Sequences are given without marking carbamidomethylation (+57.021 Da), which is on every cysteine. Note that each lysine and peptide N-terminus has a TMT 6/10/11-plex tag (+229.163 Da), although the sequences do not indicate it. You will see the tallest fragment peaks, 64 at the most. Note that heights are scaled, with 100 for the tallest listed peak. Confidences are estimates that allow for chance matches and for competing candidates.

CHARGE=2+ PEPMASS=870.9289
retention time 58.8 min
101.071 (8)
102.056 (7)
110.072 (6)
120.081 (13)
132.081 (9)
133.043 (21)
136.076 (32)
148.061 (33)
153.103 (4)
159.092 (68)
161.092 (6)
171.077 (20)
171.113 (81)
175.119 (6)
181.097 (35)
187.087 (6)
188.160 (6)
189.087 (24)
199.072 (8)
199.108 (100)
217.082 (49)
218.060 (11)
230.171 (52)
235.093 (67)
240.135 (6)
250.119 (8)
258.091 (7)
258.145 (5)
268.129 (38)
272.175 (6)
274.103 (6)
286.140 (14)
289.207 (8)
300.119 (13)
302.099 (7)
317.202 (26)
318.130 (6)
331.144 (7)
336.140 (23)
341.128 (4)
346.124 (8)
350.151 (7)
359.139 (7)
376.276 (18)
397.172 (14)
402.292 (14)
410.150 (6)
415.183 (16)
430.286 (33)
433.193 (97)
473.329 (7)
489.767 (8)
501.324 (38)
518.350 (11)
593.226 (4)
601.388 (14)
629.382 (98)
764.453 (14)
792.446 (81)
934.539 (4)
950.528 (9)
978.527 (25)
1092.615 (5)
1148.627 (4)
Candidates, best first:
#1 SIAQYWLGCPTSE | very high
Cleavages seen: 11 of 12; Protein match: Vitronectin (Vtn, P29788); Position in protein: 465-477; Organism: Mus musculus; Precursor neutral mass: 1739.843 Da; Termini: one end was not made by the enzyme; Residues the ladder does not order: L7-G8
Fragment ions: [(101.071, "Imm-Q"), (102.056, "Imm-E"), (133.043, "Imm-C(cam)"), (136.076, "Imm-Y"), (148.061, "y1"), (159.092, "Imm-W"), (161.092, "int. TS-CO"), (171.077, "int. TS-H2O"), (171.113, "int. LG"), (181.097, "int. PT-H2O"), (189.087, "int. TS"), (199.108, "int. PT"), (217.082, "y2-H2O"), (218.060, "int. GC"), (230.171, "intact tag"), (235.093, "y2"), (258.091, "int. CP"), (268.129, "int. PTS-H2O"), (286.140, "int. PTS"), (289.207, "a1"), (317.202, "b1"), (318.130, "y3-H2O"), (331.144, "int. LGC"), (336.140, "y3"), (341.128, "int. CPT-H2O"), (350.151, "int. YW"), (359.139, "int. CPT"), (402.292, "a2"), (415.183, "y4-H2O"), (430.286, "b2"), (433.193, "y4"), (473.329, "a3"), (501.324, "b3"), (593.226, "y5"), (601.388, "a4"), (629.382, "b4"), (764.453, "a5"), (792.446, "b5"), (950.528, "a6"), (978.527, "b6"), (1148.627, "b8")]

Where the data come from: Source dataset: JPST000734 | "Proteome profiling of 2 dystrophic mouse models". The sample was taken from Mus musculus. The enzyme used for digestion was trypsin. Mass spectrometer: Q Exactive. Fragmentation method: HCD.